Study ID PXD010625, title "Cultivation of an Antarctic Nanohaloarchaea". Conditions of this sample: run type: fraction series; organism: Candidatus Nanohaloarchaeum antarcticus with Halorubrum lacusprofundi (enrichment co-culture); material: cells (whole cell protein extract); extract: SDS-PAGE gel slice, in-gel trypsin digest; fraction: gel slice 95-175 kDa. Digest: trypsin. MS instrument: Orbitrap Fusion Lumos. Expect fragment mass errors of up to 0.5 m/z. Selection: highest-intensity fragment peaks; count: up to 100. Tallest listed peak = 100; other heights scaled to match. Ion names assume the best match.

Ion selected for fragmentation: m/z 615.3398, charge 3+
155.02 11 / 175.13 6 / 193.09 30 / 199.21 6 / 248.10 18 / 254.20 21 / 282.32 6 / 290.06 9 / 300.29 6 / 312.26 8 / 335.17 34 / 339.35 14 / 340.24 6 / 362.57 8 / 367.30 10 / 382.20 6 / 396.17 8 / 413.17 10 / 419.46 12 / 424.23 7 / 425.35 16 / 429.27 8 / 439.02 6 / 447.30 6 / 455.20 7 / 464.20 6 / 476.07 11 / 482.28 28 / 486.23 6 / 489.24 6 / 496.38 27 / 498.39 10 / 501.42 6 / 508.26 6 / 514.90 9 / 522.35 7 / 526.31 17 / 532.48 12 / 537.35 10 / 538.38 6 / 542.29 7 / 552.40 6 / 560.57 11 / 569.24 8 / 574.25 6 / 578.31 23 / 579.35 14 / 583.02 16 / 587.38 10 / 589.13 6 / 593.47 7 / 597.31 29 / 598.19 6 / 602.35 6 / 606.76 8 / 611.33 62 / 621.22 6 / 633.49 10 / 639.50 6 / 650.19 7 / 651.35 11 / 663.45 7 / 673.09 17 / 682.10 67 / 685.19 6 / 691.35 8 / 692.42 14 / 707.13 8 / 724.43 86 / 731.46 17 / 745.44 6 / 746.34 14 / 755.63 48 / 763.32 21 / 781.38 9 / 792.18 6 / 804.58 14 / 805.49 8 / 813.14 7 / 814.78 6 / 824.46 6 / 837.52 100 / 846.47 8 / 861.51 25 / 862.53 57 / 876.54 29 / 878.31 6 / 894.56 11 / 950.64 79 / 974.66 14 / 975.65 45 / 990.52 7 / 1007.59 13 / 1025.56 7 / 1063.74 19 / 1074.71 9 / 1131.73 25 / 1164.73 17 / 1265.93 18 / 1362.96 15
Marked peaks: 175.13 is y1, 193.09 is a1, 312.26 is y2, 335.17 is b2, 419.46 is y7^2, 425.35 is y3, 464.20 is b3-18, 476.07 is y8^2, 482.28 is b3, 496.38 is y4, 532.48 is y9^2, 583.02 is y10^2, 611.33 is y5, 633.49 is y11^2, 673.09 is y12-18^2, 682.10 is y12^2, 724.43 is y6, 755.63 is y13^2, 763.32 is b6-18, 781.38 is b6, 837.52 is y7, 894.56 is b7, 950.64 is y8, 990.52 is b8-17, 1007.59 is b8, 1063.74 is y9, 1164.73 is y10, 1265.93 is y11, 1362.96 is y12
ID: [+57.0215]-YNFPTTILLLDALHR
Confidence in the match: 0.60
Alternative assignments: anything else - 0.40
Measured neutral mass: 1842.998 Da